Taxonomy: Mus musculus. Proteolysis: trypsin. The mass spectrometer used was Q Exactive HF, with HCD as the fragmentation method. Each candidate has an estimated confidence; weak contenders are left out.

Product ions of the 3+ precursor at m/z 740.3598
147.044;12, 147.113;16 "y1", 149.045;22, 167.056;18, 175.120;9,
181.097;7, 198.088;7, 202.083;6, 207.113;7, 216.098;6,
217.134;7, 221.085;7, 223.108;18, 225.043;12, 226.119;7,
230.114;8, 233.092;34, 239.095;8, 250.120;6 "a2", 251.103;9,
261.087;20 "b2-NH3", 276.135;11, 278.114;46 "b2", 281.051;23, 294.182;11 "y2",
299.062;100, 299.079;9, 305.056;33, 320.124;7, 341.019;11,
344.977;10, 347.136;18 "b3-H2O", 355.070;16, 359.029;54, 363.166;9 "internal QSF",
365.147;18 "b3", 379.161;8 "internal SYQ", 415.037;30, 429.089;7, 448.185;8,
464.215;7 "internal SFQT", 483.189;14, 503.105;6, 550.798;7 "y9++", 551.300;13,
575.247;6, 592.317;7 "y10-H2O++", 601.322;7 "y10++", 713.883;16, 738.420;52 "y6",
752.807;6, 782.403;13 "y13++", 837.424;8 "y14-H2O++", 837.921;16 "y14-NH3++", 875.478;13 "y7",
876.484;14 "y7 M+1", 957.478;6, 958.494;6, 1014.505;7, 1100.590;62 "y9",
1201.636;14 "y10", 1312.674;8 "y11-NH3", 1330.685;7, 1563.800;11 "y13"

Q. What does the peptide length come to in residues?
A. Length: 18 residues.

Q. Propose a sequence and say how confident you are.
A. YNSYQSFQTPQHPSFLFK (0.99)

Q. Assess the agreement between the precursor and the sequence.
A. The computed m/z is 740.3567; the error is therefore +4.1 ppm.